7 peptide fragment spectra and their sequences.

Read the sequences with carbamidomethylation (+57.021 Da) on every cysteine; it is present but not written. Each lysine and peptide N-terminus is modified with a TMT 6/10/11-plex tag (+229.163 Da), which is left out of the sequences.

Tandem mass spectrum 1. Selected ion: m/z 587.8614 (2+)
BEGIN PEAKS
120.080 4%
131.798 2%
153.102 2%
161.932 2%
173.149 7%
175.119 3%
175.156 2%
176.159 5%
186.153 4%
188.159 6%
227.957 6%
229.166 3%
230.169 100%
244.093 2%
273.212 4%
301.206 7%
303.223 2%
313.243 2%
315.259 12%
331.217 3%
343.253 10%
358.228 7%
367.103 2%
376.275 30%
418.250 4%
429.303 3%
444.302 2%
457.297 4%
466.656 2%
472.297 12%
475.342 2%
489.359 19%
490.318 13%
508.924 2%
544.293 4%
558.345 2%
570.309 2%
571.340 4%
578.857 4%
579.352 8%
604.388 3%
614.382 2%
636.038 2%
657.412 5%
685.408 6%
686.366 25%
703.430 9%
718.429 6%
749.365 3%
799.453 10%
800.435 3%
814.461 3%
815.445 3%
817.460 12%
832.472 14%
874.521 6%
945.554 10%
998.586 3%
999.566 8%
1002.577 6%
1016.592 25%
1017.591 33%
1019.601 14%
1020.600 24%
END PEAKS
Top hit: AGVNDIK [very high]
Theoretical neutral mass: 1173.7123 Da | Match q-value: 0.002 | From protein: cAMP-dependent protein kinase catalytic subunit 1 (Pka-C1, P12370)
Annotation:
BEGIN PEAKS
120.080 4% [unknown]
131.798 2% [unknown]
153.102 2% [unknown]
161.932 2% [unknown]
173.149 7% [unknown]
175.119 3% [unknown]
175.156 2% [unknown]
176.159 5% [unknown]
186.153 4% [unknown]
188.159 6% [unknown]
227.957 6% [unknown]
229.166 3% [unknown]
230.169 100% [whole tag]
244.093 2% [unknown]
273.212 4% [a1]
301.206 7% [b1]
303.223 2% [unknown]
313.243 2% [unknown]
315.259 12% [unknown]
331.217 3% [unknown]
343.253 10% [unknown]
358.228 7% [b2]
367.103 2% [unknown]
376.275 30% [y1]
418.250 4% [unknown]
429.303 3% [a3]
444.302 2% [unknown]
457.297 4% [b3]
466.656 2% [unknown]
472.297 12% [unknown]
475.342 2% [unknown]
489.359 19% [y2]
490.318 13% [unknown]
508.924 2% [unknown]
544.293 4% [unknown]
558.345 2% [unknown]
570.309 2% [unknown]
571.340 4% [b4]
578.857 4% [precursor-H2O^2+]
579.352 8% [precursor-NH3^2+]
604.388 3% [y3]
614.382 2% [unknown]
636.038 2% [unknown]
657.412 5% [unknown]
685.408 6% [unknown]
686.366 25% [b5]
703.430 9% [unknown]
718.429 6% [y4]
749.365 3% [unknown]
799.453 10% [b6]
800.435 3% [unknown]
814.461 3% [unknown]
815.445 3% [unknown]
817.460 12% [unknown]
832.472 14% [unknown]
874.521 6% [y6]
945.554 10% [unknown]
998.586 3% [unknown]
999.566 8% [unknown]
1002.577 6% [unknown]
1016.592 25% [unknown]
1017.591 33% [unknown]
1019.601 14% [unknown]
1020.600 24% [unknown]
END PEAKS

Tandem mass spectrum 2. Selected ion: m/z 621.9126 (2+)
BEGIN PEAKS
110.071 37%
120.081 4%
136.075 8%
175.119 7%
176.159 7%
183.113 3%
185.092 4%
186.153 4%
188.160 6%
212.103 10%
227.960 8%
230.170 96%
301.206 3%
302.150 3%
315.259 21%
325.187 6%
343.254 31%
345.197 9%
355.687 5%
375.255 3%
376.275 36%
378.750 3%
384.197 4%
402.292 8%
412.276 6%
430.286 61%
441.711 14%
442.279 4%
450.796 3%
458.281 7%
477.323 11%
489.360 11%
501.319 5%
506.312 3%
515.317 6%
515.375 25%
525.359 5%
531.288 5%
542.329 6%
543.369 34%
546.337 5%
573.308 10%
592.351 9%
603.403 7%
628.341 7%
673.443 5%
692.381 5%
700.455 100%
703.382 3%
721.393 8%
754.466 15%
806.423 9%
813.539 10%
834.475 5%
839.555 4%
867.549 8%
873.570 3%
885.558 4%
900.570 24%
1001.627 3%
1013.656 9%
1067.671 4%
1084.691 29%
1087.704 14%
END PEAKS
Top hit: LSLPNIK [very high]
Theoretical neutral mass: 1241.8113 Da | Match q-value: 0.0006 | From protein: Eukaryotic translation initiation factor 3 subunit D-1 (eIF3d1, Q9VCK0)
Annotation:
BEGIN PEAKS
110.071 37% [unknown]
120.081 4% [unknown]
136.075 8% [unknown]
175.119 7% [unknown]
176.159 7% [unknown]
183.113 3% [unknown]
185.092 4% [unknown]
186.153 4% [unknown]
188.160 6% [unknown]
212.103 10% [int(PN)]
227.960 8% [unknown]
230.170 96% [whole tag]
301.206 3% [unknown]
302.150 3% [unknown]
315.259 21% [a1]
325.187 6% [int(LPN)]
343.254 31% [b1]
345.197 9% [unknown]
355.687 5% [unknown]
375.255 3% [unknown]
376.275 36% [y1]
378.750 3% [unknown]
384.197 4% [unknown]
402.292 8% [a2]
412.276 6% [b2-H2O]
430.286 61% [b2]
441.711 14% [unknown]
442.279 4% [y6-NH3^2+]
450.796 3% [unknown]
458.281 7% [unknown]
477.323 11% [unknown]
489.360 11% [y2]
501.319 5% [unknown]
506.312 3% [unknown]
515.317 6% [unknown]
515.375 25% [a3]
525.359 5% [b3-H2O]
531.288 5% [unknown]
542.329 6% [unknown]
543.369 34% [b3]
546.337 5% [unknown]
573.308 10% [unknown]
592.351 9% [unknown]
603.403 7% [y3]
628.341 7% [unknown]
673.443 5% [unknown]
692.381 5% [unknown]
700.455 100% [y4]
703.382 3% [unknown]
721.393 8% [unknown]
754.466 15% [b5]
806.423 9% [unknown]
813.539 10% [y5]
834.475 5% [unknown]
839.555 4% [a6]
867.549 8% [b6]
873.570 3% [unknown]
885.558 4% [unknown]
900.570 24% [y6]
1001.627 3% [unknown]
1013.656 9% [unknown]
1067.671 4% [unknown]
1084.691 29% [unknown]
1087.704 14% [unknown]
END PEAKS

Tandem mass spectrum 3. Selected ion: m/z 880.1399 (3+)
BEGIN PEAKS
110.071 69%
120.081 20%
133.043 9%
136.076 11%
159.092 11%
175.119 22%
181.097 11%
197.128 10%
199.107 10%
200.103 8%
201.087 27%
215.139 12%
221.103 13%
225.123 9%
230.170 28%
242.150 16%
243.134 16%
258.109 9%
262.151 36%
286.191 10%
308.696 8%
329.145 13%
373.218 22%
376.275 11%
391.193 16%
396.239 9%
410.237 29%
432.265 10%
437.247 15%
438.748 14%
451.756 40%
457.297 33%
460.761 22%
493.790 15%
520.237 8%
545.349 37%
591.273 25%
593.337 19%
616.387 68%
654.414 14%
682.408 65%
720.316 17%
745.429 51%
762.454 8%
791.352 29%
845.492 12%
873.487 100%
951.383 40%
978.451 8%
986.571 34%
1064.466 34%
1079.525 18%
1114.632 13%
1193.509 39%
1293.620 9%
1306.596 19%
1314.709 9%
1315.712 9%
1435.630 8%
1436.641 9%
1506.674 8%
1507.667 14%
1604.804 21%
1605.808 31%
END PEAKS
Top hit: INPQHTIPTLVDNGFALWESR at M+1 [high]
Theoretical neutral mass: 2636.3914 Da
Annotation:
BEGIN PEAKS
110.071 69% [Imm-H]
120.081 20% [Imm-F]
133.043 9% [unknown]
136.076 11% [unknown]
159.092 11% [Imm-W]
175.119 22% [y1]
181.097 11% [unknown]
197.128 10% [unknown]
199.107 10% [unknown]
200.103 8% [unknown]
201.087 27% [unknown]
215.139 12% [unknown]
221.103 13% [unknown]
225.123 9% [unknown]
230.170 28% [whole tag]
242.150 16% [unknown]
243.134 16% [unknown]
258.109 9% [unknown]
262.151 36% [y2]
286.191 10% [unknown]
308.696 8% [unknown]
329.145 13% [int(VDN)]
373.218 22% [unknown]
376.275 11% [unknown]
391.193 16% [y3]
396.239 9% [unknown]
410.237 29% [b5^2+]
432.265 10% [unknown]
437.247 15% [unknown]
438.748 14% [unknown]
451.756 40% [b6-H2O^2+]
457.297 33% [b2]
460.761 22% [b6^2+]
493.790 15% [unknown]
520.237 8% [unknown]
545.349 37% [unknown]
591.273 25% [unknown]
593.337 19% [unknown]
616.387 68% [unknown]
654.414 14% [a4]
682.408 65% [b4]
720.316 17% [unknown]
745.429 51% [unknown]
762.454 8% [unknown]
791.352 29% [unknown]
845.492 12% [unknown]
873.487 100% [unknown]
951.383 40% [unknown]
978.451 8% [unknown]
986.571 34% [unknown]
1064.466 34% [unknown]
1079.525 18% [y9]
1114.632 13% [unknown]
1193.509 39% [unknown]
1293.620 9% [y11]
1306.596 19% [unknown]
1314.709 9% [unknown]
1315.712 9% [unknown]
1435.630 8% [unknown]
1436.641 9% [unknown]
1506.674 8% [unknown]
1507.667 14% [unknown]
1604.804 21% [y14]
1605.808 31% [y14 isotope]
END PEAKS

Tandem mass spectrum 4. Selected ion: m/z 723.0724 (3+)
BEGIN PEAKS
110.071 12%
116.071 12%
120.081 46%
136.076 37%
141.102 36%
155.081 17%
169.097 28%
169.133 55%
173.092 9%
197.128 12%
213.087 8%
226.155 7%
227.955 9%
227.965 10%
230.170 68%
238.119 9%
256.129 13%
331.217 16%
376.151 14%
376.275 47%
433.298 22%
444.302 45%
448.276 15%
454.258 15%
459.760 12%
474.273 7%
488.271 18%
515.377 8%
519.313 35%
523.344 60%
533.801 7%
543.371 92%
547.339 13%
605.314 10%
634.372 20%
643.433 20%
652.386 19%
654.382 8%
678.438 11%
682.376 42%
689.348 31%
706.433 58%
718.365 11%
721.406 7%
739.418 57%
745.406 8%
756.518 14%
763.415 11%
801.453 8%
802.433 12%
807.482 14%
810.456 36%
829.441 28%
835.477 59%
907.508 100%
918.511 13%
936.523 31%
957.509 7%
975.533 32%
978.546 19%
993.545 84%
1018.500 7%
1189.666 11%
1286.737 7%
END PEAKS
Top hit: TIVYETGPVAPASEFK [very high]
Theoretical neutral mass: 2166.1978 Da | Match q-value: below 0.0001
Annotation:
BEGIN PEAKS
110.071 12% [unknown]
116.071 12% [unknown]
120.081 46% [Imm-F]
136.076 37% [Imm-Y]
141.102 36% [int(AP-CO)]
155.081 17% [int(GP)]
169.097 28% [int(AP)]
169.133 55% [int(PV-CO)]
173.092 9% [unknown]
197.128 12% [int(PV)]
213.087 8% [unknown]
226.155 7% [unknown]
227.955 9% [unknown]
227.965 10% [unknown]
230.170 68% [whole tag]
238.119 9% [int(TGP-H2O)]
256.129 13% [int(TGP)]
331.217 16% [b1]
376.151 14% [unknown]
376.275 47% [y1]
433.298 22% [unknown]
444.302 45% [b2]
448.276 15% [unknown]
454.258 15% [y6^2+]
459.760 12% [unknown]
474.273 7% [unknown]
488.271 18% [unknown]
515.377 8% [a3]
519.313 35% [unknown]
523.344 60% [y2]
533.801 7% [unknown]
543.371 92% [b3]
547.339 13% [unknown]
605.314 10% [unknown]
634.372 20% [y3-H2O]
643.433 20% [unknown]
652.386 19% [y3]
654.382 8% [unknown]
678.438 11% [a4]
682.376 42% [unknown]
689.348 31% [unknown]
706.433 58% [b4]
718.365 11% [unknown]
721.406 7% [y4-H2O]
739.418 57% [y4]
745.406 8% [unknown]
756.518 14% [unknown]
763.415 11% [unknown]
801.453 8% [unknown]
802.433 12% [unknown]
807.482 14% [a5]
810.456 36% [y5]
829.441 28% [unknown]
835.477 59% [b5]
907.508 100% [y6]
918.511 13% [b6-H2O]
936.523 31% [b6]
957.509 7% [unknown]
975.533 32% [b7-H2O]
978.546 19% [y7]
993.545 84% [b7]
1018.500 7% [unknown]
1189.666 11% [b9]
1286.737 7% [unknown]
END PEAKS

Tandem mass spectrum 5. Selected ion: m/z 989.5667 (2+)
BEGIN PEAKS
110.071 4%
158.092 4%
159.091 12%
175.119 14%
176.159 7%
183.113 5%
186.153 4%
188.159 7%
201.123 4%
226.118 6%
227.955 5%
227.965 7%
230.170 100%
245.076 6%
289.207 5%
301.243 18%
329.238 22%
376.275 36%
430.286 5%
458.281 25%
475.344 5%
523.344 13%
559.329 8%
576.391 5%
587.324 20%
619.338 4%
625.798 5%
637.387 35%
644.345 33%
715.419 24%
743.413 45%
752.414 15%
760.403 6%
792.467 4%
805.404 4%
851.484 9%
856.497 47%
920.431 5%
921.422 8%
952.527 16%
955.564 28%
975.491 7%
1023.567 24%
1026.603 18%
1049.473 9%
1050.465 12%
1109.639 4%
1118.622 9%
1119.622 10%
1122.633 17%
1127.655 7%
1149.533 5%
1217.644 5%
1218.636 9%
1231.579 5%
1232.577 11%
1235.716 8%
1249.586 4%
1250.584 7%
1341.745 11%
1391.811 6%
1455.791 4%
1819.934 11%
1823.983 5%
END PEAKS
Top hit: VEEGVLVATVDNFK [very high]
Theoretical neutral mass: 1977.1188 Da | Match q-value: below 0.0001 | From protein: Protein disulfide-isomerase (Pdi, P54399)
Annotation:
BEGIN PEAKS
110.071 4% [unknown]
158.092 4% [unknown]
159.091 12% [unknown]
175.119 14% [unknown]
176.159 7% [unknown]
183.113 5% [int(TV-H2O)]
186.153 4% [unknown]
188.159 7% [unknown]
201.123 4% [int(TV)]
226.118 6% [unknown]
227.955 5% [unknown]
227.965 7% [unknown]
230.170 100% [whole tag]
245.076 6% [unknown]
289.207 5% [unknown]
301.243 18% [a1]
329.238 22% [b1]
376.275 36% [y1]
430.286 5% [a2]
458.281 25% [b2]
475.344 5% [unknown]
523.344 13% [y2]
559.329 8% [a3]
576.391 5% [unknown]
587.324 20% [b3]
619.338 4% [unknown]
625.798 5% [unknown]
637.387 35% [y3]
644.345 33% [b4]
715.419 24% [a5]
743.413 45% [b5]
752.414 15% [y4]
760.403 6% [unknown]
792.467 4% [unknown]
805.404 4% [unknown]
851.484 9% [y5]
856.497 47% [b6]
920.431 5% [unknown]
921.422 8% [unknown]
952.527 16% [y6]
955.564 28% [b7]
975.491 7% [unknown]
1023.567 24% [y7]
1026.603 18% [b8]
1049.473 9% [unknown]
1050.465 12% [unknown]
1109.639 4% [b9-H2O]
1118.622 9% [unknown]
1119.622 10% [unknown]
1122.633 17% [y8]
1127.655 7% [b9]
1149.533 5% [unknown]
1217.644 5% [unknown]
1218.636 9% [unknown]
1231.579 5% [unknown]
1232.577 11% [unknown]
1235.716 8% [y9]
1249.586 4% [unknown]
1250.584 7% [unknown]
1341.745 11% [b11]
1391.811 6% [y11]
1455.791 4% [b12]
1819.934 11% [unknown]
1823.983 5% [unknown]
END PEAKS

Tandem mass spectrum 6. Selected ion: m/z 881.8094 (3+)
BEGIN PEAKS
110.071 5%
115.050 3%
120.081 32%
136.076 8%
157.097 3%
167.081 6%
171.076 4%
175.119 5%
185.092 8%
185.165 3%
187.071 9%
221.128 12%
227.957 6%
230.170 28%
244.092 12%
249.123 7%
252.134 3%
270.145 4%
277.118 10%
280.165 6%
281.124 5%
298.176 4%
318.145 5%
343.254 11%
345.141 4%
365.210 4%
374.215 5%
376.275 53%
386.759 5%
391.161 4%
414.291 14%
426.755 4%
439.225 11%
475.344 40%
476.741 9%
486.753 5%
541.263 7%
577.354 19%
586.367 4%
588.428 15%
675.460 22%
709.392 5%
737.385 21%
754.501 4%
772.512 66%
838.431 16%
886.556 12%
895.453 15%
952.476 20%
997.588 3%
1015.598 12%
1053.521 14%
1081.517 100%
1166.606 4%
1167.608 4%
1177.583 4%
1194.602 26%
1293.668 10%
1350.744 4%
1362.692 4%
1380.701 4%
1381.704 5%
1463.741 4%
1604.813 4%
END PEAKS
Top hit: LAYCTGGEIVSTFENPSLVK [very high]
Theoretical neutral mass: 2642.4031 Da | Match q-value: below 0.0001 | From protein: T-complex protein 1 subunit beta (CCT2, Q9W392)
Annotation:
BEGIN PEAKS
110.071 5% [unknown]
115.050 3% [int(GG)]
120.081 32% [Imm-F]
136.076 8% [Imm-Y]
157.097 3% [int(PS-CO)]
167.081 6% [int(PS-H2O)]
171.076 4% [unknown]
175.119 5% [unknown]
185.092 8% [int(PS)]
185.165 3% [unknown]
187.071 9% [int(GE)]
221.128 12% [int(TF-CO)]
227.957 6% [unknown]
230.170 28% [whole tag]
244.092 12% [int(EN)]
249.123 7% [int(TF)]
252.134 3% [unknown]
270.145 4% [unknown]
277.118 10% [int(FE)]
280.165 6% [int(PSL-H2O)]
281.124 5% [unknown]
298.176 4% [int(PSL)]
318.145 5% [unknown]
343.254 11% [b1]
345.141 4% [int(TGGE)]
365.210 4% [unknown]
374.215 5% [unknown]
376.275 53% [y1]
386.759 5% [y5^2+]
391.161 4% [int(FEN)]
414.291 14% [b2]
426.755 4% [unknown]
439.225 11% [unknown]
475.344 40% [y2]
476.741 9% [unknown]
486.753 5% [unknown]
541.263 7% [unknown]
577.354 19% [b3]
586.367 4% [unknown]
588.428 15% [y3]
675.460 22% [y4]
709.392 5% [a4]
737.385 21% [b4]
754.501 4% [y5-H2O]
772.512 66% [y5]
838.431 16% [b5]
886.556 12% [y6]
895.453 15% [b6]
952.476 20% [b7]
997.588 3% [y7-H2O]
1015.598 12% [y7]
1053.521 14% [a8]
1081.517 100% [b8]
1166.606 4% [a9]
1167.608 4% [a9 isotope]
1177.583 4% [unknown]
1194.602 26% [b9]
1293.668 10% [b10]
1350.744 4% [y10]
1362.692 4% [b11-H2O]
1380.701 4% [b11]
1381.704 5% [b11 isotope]
1463.741 4% [b12-H2O]
1604.813 4% [unknown]
END PEAKS

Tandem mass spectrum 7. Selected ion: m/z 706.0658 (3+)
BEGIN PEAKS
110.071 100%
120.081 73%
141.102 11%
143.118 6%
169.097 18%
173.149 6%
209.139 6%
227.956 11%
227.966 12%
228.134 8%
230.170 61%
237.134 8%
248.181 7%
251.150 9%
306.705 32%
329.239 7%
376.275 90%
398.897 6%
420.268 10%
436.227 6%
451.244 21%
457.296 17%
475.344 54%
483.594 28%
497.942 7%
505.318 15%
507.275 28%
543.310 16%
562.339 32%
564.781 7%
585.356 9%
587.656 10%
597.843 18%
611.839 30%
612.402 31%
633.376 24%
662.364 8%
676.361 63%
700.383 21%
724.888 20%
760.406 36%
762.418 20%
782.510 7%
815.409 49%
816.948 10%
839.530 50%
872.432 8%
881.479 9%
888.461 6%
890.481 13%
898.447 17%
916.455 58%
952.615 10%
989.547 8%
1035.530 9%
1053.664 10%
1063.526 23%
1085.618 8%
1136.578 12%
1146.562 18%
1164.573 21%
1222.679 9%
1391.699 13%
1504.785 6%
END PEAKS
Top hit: VQQDDTFTIGGLHVK [very high]
Theoretical neutral mass: 2115.1730 Da | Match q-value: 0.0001
Annotation:
BEGIN PEAKS
110.071 100% [Imm-H]
120.081 73% [Imm-F]
141.102 11% [unknown]
143.118 6% [unknown]
169.097 18% [unknown]
173.149 6% [unknown]
209.139 6% [int(HV-CO)]
227.956 11% [unknown]
227.966 12% [unknown]
228.134 8% [int(IGG)]
230.170 61% [whole tag]
237.134 8% [int(HV)]
248.181 7% [unknown]
251.150 9% [int(LH)]
306.705 32% [y3^2+]
329.239 7% [b1]
376.275 90% [y1]
398.897 6% [unknown]
420.268 10% [y6^2+]
436.227 6% [unknown]
451.244 21% [unknown]
457.296 17% [b2]
475.344 54% [y2]
483.594 28% [unknown]
497.942 7% [unknown]
505.318 15% [unknown]
507.275 28% [unknown]
543.310 16% [unknown]
562.339 32% [unknown]
564.781 7% [unknown]
585.356 9% [b3]
587.656 10% [unknown]
597.843 18% [unknown]
611.839 30% [unknown]
612.402 31% [y3]
633.376 24% [unknown]
662.364 8% [unknown]
676.361 63% [unknown]
700.383 21% [b4]
724.888 20% [unknown]
760.406 36% [unknown]
762.418 20% [unknown]
782.510 7% [y5]
815.409 49% [b5]
816.948 10% [unknown]
839.530 50% [y6]
872.432 8% [unknown]
881.479 9% [unknown]
888.461 6% [a6]
890.481 13% [unknown]
898.447 17% [b6-H2O]
916.455 58% [b6]
952.615 10% [y7]
989.547 8% [unknown]
1035.530 9% [a7]
1053.664 10% [y8]
1063.526 23% [b7]
1085.618 8% [unknown]
1136.578 12% [a8]
1146.562 18% [b8-H2O]
1164.573 21% [b8]
1222.679 9% [unknown]
1391.699 13% [b11]
1504.785 6% [b12]
END PEAKS

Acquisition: Organism(s): Drosophila melanogaster. The sample: material: embryos; time: 18-24 h after egg laying; extract: anti-HA immunoprecipitation; mixed conditions: BRWD3-HA IP and Oregon-R control IP, 3 replicates each. Protease for the digest: trypsin. The instrument was Orbitrap Fusion, and the fragmentation method was HCD.